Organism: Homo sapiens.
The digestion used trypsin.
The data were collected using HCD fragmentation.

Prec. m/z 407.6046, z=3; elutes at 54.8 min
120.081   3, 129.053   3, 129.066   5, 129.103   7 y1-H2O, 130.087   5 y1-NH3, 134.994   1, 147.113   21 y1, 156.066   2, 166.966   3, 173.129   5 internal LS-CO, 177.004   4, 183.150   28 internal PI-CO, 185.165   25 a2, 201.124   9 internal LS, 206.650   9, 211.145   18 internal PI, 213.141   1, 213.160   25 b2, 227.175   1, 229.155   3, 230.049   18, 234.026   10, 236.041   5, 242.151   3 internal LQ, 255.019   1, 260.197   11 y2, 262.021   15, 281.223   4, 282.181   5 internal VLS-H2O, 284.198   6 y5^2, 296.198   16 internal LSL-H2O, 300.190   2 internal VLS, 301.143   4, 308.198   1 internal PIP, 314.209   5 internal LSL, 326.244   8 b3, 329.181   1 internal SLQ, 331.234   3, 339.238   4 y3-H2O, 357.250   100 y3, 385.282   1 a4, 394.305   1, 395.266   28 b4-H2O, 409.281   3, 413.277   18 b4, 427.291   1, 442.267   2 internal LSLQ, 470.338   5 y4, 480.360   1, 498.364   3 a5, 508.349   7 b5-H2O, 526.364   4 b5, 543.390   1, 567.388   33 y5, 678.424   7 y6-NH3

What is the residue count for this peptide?
It has 11 residues.

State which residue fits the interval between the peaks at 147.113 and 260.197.
The match is leucine or isoleucine (L/I): gap 113.084, residue mass 113.084.

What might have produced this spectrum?
LVLSLQPIPLK
Confidence in the match: 0.99